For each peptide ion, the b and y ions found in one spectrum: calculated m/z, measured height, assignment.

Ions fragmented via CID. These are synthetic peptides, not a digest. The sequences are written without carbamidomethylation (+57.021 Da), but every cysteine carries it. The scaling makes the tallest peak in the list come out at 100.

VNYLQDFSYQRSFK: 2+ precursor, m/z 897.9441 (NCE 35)
294.181 <2> [y(2)]
377.182 <27> [b(3)]
381.213 <5> [y(3)]
458.238 <1> [y(7)^2]
490.266 <7> [b(4)]
537.314 <14> [y(4)]
589.285 <2> [y(9)^2]
618.325 <5> [b(5)]
653.315 <9> [y(10)^2]
665.373 <14> [y(5)]
707.841 <1> [b(11)^2]
709.857 <25> [y(11)^2]
733.352 <16> [b(6)]
751.357 <5> [b(12)^2]
791.388 <54> [y(12)^2]
824.891 <2> [b(13)^2]
828.436 <20> [y(6)]
848.410 <23> [y(13)^2]
880.420 <21> [b(7)]
915.468 <35> [y(7)]
967.452 <2> [b(8)]
1062.537 <100> [y(8)]
1130.515 <2> [b(9)]
1177.564 <52> [y(9)]
1258.574 <1> [b(10)]
1305.622 <39> [y(10)]
1414.675 <9> [b(11)]
1418.706 <11> [y(11)]
1501.707 <6> [b(12)]
1581.770 <4> [y(12)]
1648.775 <9> [b(13)]
1695.812 <1> [y(13)]

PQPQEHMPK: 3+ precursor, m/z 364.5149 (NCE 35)
147.113 <2> [y(1)]
188.107 <1> [y(3)^2]
226.119 <36> [b(2)]
244.166 <8> [y(2)]
256.636 <6> [y(4)^2]
321.157 <1> [y(5)^2]
323.171 <1> [b(3)]
359.169 <25> [b(6)^2]
375.206 <5> [y(3)]
385.187 <1> [y(6)^2]
424.690 <18> [b(7)^2]
433.713 <100> [y(7)^2]
451.230 <2> [b(4)]
473.216 <5> [b(8)^2]
497.742 <1> [y(8)^2]
512.265 <4> [y(4)]
580.273 <2> [b(5)]
641.308 <3> [y(5)]
717.331 <1> [b(6)]
769.366 <1> [y(6)]
848.372 <1> [b(7)]
866.419 <1> [y(7)]

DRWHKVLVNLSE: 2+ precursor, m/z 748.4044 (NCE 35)
235.092 <3> [y(2)]
272.135 <3> [b(2)]
348.177 <3> [y(3)]
411.722 <1> [b(6)^2]
451.271 <1> [y(8)^2]
458.215 <4> [b(3)]
462.219 <7> [y(4)]
468.264 <5> [b(7)^2]
517.798 <13> [b(8)^2]
561.288 <10> [y(5)]
574.820 <24> [b(9)^2]
595.274 <35> [b(4)]
631.362 <100> [b(10)^2]
674.878 <60> [b(11)^2]
690.891 <63> [y(11)^2]
723.369 <30> [b(5)]
773.440 <4> [y(7)]
822.437 <40> [b(6)]
901.535 <12> [y(8)]
935.521 <34> [b(7)]
1034.589 <56> [b(8)]
1038.594 <5> [y(9)]
1148.632 <4> [b(9)]
1224.674 <4> [y(10)]
1261.716 <1> [b(10)]
1348.748 <1> [b(11)]
1380.775 <1> [y(11)]

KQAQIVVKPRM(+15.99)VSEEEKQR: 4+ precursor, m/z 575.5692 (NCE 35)
175.119 <5> [y(1)]
187.443 <1> [y(4)^3]
216.140 <2> [y(3)^2]
230.457 <1> [y(5)^3]
257.161 <2> [b(2)]
280.661 <4> [y(4)^2]
285.174 <1> [b(5)^2]
299.196 <2> [b(8)^3]
302.482 <1> [y(7)^3]
303.178 <5> [y(2)]
328.198 <4> [b(3)]
331.547 <2> [b(9)^3]
334.708 <2> [b(6)^2]
335.505 <1> [y(8)^3]
345.182 <5> [y(5)^2]
383.580 <2> [b(10)^3]
409.704 <3> [y(6)^2]
431.272 <8> [y(3)]
432.592 <4> [b(11)^3]
448.290 <3> [b(8)^2]
453.220 <4> [y(7)^2]
456.257 <6> [b(4)]
468.902 <5> [y(11)^3]
494.626 <6> [b(13)^3]
511.600 <24> [y(12)^3]
537.640 <13> [b(14)^3]
544.623 <26> [y(13)^3]
569.341 <10> [b(5)]
576.272 <1> [y(9)^2]
577.645 <1> [y(14)^3]
615.340 <8> [y(15)^3]
623.668 <6> [b(16)^3]
648.384 <3> [b(11)^2]
654.322 <5> [y(10)^2]
658.026 <7> [y(16)^3]
666.366 <7> [b(17)^3]
668.409 <8> [b(6)]
681.705 <52> [y(17)^3]
689.358 <7> [y(5)]
702.849 <22> [y(11)^2]
724.392 <100> [y(18)^3]
741.435 <4> [b(13)^2]
766.896 <10> [y(12)^2]
767.477 <19> [b(7)]
805.956 <5> [b(14)^2]
816.430 <28> [y(13)^2]
818.400 <4> [y(6)]
865.965 <13> [y(14)^2]
870.477 <10> [b(15)^2]
895.572 <1> [b(8)]
905.432 <2> [y(7)]
922.507 <10> [y(15)^2]
934.999 <2> [b(16)^2]
986.536 <4> [y(16)^2]
992.625 <1> [b(9)]
1004.501 <1> [y(8)]
1063.075 <1> [b(18)^2]
1086.084 <1> [y(18)^2]
1148.726 <1> [b(10)]
1151.536 <1> [y(9)]
1394.830 <1> [b(12)]
1404.690 <1> [y(11)]
1481.862 <1> [b(13)]

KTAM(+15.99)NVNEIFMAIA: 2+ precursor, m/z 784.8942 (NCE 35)
230.150 <1> [b(2)]
274.176 <1> [y(3)]
301.187 <1> [b(3)]
388.192 <1> [b(7)^2]
405.217 <1> [y(4)]
448.222 <1> [b(4)]
509.255 <1> [b(9)^2]
552.285 <2> [y(5)]
562.265 <1> [b(5)]
582.790 <3> [b(10)^2]
661.334 <8> [b(6)]
665.369 <1> [y(6)]
683.828 <100> [b(12)^2]
740.370 <53> [b(13)^2]
794.412 <1> [y(7)]
904.419 <1> [b(8)]
908.455 <1> [y(8)]
1007.523 <1> [y(9)]
1017.503 <5> [b(9)]
1121.566 <1> [y(10)]
1164.572 <3> [b(10)]
1268.601 <1> [y(11)]
1295.612 <3> [b(11)]
1366.649 <3> [b(12)]
1440.686 <1> [y(13)]

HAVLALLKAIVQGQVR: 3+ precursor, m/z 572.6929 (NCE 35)
175.119 <1> [y(1)]
209.103 <3> [b(2)]
211.132 <1> [b(4)^2]
230.137 <1> [y(4)^2]
274.187 <1> [y(2)]
294.167 <1> [y(5)^2]
303.192 <1> [b(6)^2]
308.172 <1> [b(3)]
343.701 <2> [y(6)^2]
400.243 <1> [y(7)^2]
402.246 <1> [y(3)]
421.256 <2> [b(4)]
423.782 <2> [b(8)^2]
435.761 <2> [y(8)^2]
459.267 <100> [y(4)]
459.300 <100> [b(9)^2]
492.293 <4> [b(5)]
499.809 <8> [y(9)^2]
515.842 <4> [b(10)^2]
556.351 <15> [y(10)^2]
565.376 <4> [b(11)^2]
587.326 <7> [y(5)]
605.377 <5> [b(6)]
629.406 <5> [b(12)^2]
648.411 <4> [y(12)^2]
686.394 <10> [y(6)]
704.954 <5> [y(13)^2]
718.461 <10> [b(7)]
721.946 <5> [b(14)^2]
754.488 <18> [y(14)^2]
771.480 <4> [b(15)^2]
790.006 <9> [y(15)^2]
799.478 <6> [y(7)]
846.556 <1> [b(8)]
870.516 <6> [y(8)]
917.593 <21> [b(9)]
998.611 <2> [y(9)]
1030.677 <1> [b(10)]
1111.695 <1> [y(10)]
1129.746 <1> [b(11)]
1224.779 <1> [y(11)]
1295.816 <1> [y(12)]

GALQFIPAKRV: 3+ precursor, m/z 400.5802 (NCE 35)
118.086 <1> [y(1)]
129.066 <5> [b(2)]
237.163 <1> [y(4)^2]
242.150 <22> [b(3)]
274.187 <1> [y(2)]
285.690 <22> [y(5)^2]
342.232 <16> [y(6)^2]
370.208 <7> [b(4)]
415.766 <46> [y(7)^2]
463.777 <1> [b(9)^2]
473.319 <1> [y(4)]
479.795 <100> [y(8)^2]
517.277 <3> [b(5)]
536.337 <87> [y(9)^2]
541.827 <1> [b(10)^2]
570.372 <4> [y(5)]
630.361 <3> [b(6)]
683.456 <1> [y(6)]
798.451 <1> [b(8)]
830.525 <1> [y(7)]

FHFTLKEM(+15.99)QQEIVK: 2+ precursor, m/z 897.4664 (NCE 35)
285.135 <34> [b(2)]
359.265 <14> [y(3)]
432.203 <25> [b(3)]
446.234 <14> [y(7)^2]
452.240 <4> [b(7)^2]
488.308 <22> [y(4)]
510.755 <12> [y(8)^2]
525.758 <23> [b(8)^2]
533.251 <4> [b(4)]
589.787 <12> [b(9)^2]
616.366 <14> [y(5)]
646.335 <63> [b(5)]
718.337 <43> [b(11)^2]
744.425 <60> [y(6)]
755.403 <92> [y(12)^2]
774.430 <16> [b(6)]
774.879 <64> [b(12)^2]
824.414 <100> [b(13)^2]
903.472 <17> [b(7)]
1020.503 <26> [y(8)]
1050.508 <5> [b(8)]
1148.598 <55> [y(9)]
1178.566 <11> [b(9)]
1261.682 <19> [y(10)]
1362.730 <30> [y(11)]
1435.667 <12> [b(11)]
1509.798 <12> [y(12)]
1548.752 <16> [b(12)]
1646.857 <4> [y(13)]
1647.820 <2> [b(13)]

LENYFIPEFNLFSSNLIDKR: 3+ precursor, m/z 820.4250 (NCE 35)
243.134 <2> [b(2)]
266.166 <1> [y(4)^2]
303.214 <3> [y(2)]
322.708 <1> [y(5)^2]
357.177 <4> [b(3)]
379.730 <1> [y(6)^2]
418.241 <1> [y(3)]
423.246 <1> [y(7)^2]
466.762 <1> [y(8)^2]
520.240 <6> [b(4)]
531.325 <1> [y(4)]
540.296 <1> [y(9)^2]
644.409 <1> [y(5)]
667.309 <7> [b(5)]
727.394 <3> [y(12)^2]
758.452 <1> [y(6)]
780.393 <10> [b(6)]
791.915 <4> [y(13)^2]
840.441 <100> [y(14)^2]
845.484 <1> [y(7)]
932.516 <2> [y(8)]
1006.488 <1> [b(8)]
1079.584 <1> [y(9)]
1109.071 <60> [y(18)^2]
1143.078 <1> [b(19)^2]
1153.556 <1> [b(9)]
1192.668 <1> [y(10)]
1267.599 <1> [b(10)]
1306.711 <1> [y(11)]
1380.683 <1> [b(11)]
1453.780 <1> [y(12)]
1527.752 <1> [b(12)]
1679.875 <1> [y(14)]